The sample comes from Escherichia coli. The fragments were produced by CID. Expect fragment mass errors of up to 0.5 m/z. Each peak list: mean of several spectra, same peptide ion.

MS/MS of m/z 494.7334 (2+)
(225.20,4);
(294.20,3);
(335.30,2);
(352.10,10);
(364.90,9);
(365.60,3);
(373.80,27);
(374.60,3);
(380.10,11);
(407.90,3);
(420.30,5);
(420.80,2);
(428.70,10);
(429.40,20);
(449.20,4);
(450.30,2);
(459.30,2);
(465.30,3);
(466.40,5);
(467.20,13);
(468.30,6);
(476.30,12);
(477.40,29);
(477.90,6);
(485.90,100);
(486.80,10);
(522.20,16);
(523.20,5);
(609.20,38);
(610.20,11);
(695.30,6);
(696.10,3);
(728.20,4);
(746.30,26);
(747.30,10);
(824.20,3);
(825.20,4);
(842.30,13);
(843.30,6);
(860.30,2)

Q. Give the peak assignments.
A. 294.20 = y2, 465.30 = y4, 522.20 = y5, 609.20 = y6, 746.30 = y7, 373.80 = y7++, 380.10 = b4, 467.20 = b5, 695.30 = b8, 842.30 = b9, 728.20 = y7-H2O, 428.70 = y8-H2O++, 449.20 = b5-H2O, 824.20 = b9-H2O, 825.20 = b9-NH3, 352.10 = a4, 485.90 = precursor-H2O++, 523.20 = y5 iso1, 610.20 = y6 iso1, 747.30 = y7 iso1, 843.30 = b9 iso1

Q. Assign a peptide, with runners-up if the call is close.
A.
  GGQHSGGNFK: 99%

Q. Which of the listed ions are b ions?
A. b4, b5, b8 and b9.

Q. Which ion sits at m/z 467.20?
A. m/z 467.20 is b5: the first 5 residues (GGQHS), charge 1+.

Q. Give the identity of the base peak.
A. Ion: precursor-H2O++. m/z: 485.90. Corresponds to the whole peptide after loss of water.